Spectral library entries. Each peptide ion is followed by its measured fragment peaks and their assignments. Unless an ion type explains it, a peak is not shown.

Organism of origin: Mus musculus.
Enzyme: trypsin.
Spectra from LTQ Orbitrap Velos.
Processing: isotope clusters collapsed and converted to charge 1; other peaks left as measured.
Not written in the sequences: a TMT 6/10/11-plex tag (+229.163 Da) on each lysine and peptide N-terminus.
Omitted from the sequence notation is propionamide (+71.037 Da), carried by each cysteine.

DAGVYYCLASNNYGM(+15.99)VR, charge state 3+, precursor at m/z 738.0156
136.075 | 100 (imm(Y))
175.118 | 8 (y1)
230.170 | 18 (intact tag)
473.253 | 13 (b3)
478.244 | 12 (y4)
572.320 | 68 (b4)
641.311 | 7 (y5)
735.383 | 86 (b5)
755.336 | 8 (y6)
805.390 | 8 (y7-CH4SO)
869.384 | 7 (y7)
898.447 | 72 (b6)
956.417 | 26 (y8)
963.459 | 32 (y9-CH4SO)
1010.446 | 6 (y9-NH3)
1027.450 | 25 (y9)
1072.497 | 16 (b7)
Match confidence: 99%

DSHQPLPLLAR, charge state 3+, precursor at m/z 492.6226
101.071 | 24 (imm(Q))
110.071 | 9 (imm(H))
175.119 | 10 (y1)
183.150 | 22 (internal PL-CO)
211.145 | 10 (internal PL)
324.229 | 4 (internal LPL)
342.215 | 3 (y3-NH3)
345.199 | 7 (b1)
359.241 | 4 (y3)
432.231 | 14 (b2)
445.735 | 4 (b6-NH3 2+)
472.327 | 5 (y4)
541.295 | 30 (a3)
551.283 | 2 (b3-H2O)
552.351 | 6 (y5-NH3)
569.291 | 61 (b3)
569.378 | 100 (y5)
669.354 | 16 (a4)
682.462 | 9 (y6)
697.349 | 61 (b4)
779.516 | 69 (y7)
794.403 | 5 (b5)
879.491 | 3 (a6)
890.548 | 2 (y8-NH3)
907.487 | 3 (b6)
Match confidence: 99%

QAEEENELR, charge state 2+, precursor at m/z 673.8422
102.056 | 12 (imm(E))
158.094 | 8 (y1-NH3)
175.120 | 30 (y1)
230.172 | 31 (intact tag)
271.180 | 5 (y2-NH3)
288.205 | 25 (y2)
330.236 | 10 (a1)
358.232 | 15 (b1)
429.270 | 6 (b2)
531.294 | 5 (y4)
558.313 | 13 (b3)
665.333 | 5 (parent-NH3 2+)
687.357 | 14 (b4)
789.384 | 8 (y6)
816.404 | 10 (b5)
930.442 | 11 (b6)
989.464 | 17 (y8)
1059.486 | 19 (b7)
1346.685 | 100 (parent)
Match confidence: 99%

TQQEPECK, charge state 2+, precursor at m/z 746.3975
230.171 | 91 (intact tag)
303.225 | 15 (a1)
331.219 | 29 (b1)
376.277 | 17 (y1)
431.283 | 10 (a2)
459.279 | 28 (b2)
550.323 | 25 (y2)
559.346 | 14 (a3)
587.334 | 32 (b3)
679.365 | 8 (y3)
688.387 | 28 (a4)
716.380 | 62 (b4)
737.395 | 6 (parent-H2O 2+)
737.889 | 10 (parent-NH3 2+)
776.420 | 100 (y4)
905.461 | 18 (y5)
942.480 | 9 (b6)
1016.506 | 6 (y6-NH3)
1033.525 | 14 (y6)
1491.790 | 86 (parent)
Match confidence: 99%